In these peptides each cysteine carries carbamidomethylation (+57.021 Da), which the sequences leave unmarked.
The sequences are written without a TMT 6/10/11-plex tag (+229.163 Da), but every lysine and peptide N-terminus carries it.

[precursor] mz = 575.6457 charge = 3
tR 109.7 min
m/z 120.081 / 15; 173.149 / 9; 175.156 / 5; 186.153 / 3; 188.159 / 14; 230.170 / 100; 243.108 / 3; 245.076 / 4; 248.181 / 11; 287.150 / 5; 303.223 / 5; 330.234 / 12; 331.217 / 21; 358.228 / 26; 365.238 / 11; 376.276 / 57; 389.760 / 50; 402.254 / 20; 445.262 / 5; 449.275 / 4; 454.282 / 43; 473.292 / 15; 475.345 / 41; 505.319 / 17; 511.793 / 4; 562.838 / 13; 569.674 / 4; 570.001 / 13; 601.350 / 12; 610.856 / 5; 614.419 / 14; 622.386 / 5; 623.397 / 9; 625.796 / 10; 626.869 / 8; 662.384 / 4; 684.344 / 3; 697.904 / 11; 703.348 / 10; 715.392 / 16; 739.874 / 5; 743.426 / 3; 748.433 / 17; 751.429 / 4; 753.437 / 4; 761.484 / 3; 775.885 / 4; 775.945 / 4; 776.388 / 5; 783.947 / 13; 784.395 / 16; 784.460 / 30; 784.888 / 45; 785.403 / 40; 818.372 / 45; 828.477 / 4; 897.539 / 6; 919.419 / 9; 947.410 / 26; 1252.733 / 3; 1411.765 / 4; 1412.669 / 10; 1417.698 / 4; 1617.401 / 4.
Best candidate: QSEEDEFRVK
Match probability: 0.99
PTMs: only the fixed ones | Calculated mass: 1723.9147 Da | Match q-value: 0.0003 | Protein: PALM2-AKAP2 fusion protein (PALM2AKAP2, Q9Y2D5) | Position in protein: 69-78 | Species: Homo sapiens | Measured neutral mass: 1723.915 Da
What each peak is: 120.081 [Imm-F]; 230.170 [whole tag]; 330.234 [a1]; 358.228 [b1]; 376.276 [y1]; 389.760 [y4^2]; 445.262 [b2]; 454.282 [y5^2]; 475.345 [y2]; 511.793 [y6^2]; 614.419 [y3-NH3]; 625.796 [b8^2]; 703.348 [b4]; 761.484 [y4-NH3]; 818.372 [b5]; 919.419 [a6]; 947.410 [b6]

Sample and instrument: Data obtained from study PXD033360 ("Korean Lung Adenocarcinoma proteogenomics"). The sample was taken from Homo sapiens. Protease used: trypsin. Fragmentation by HCD; spectra measured on Q Exactive.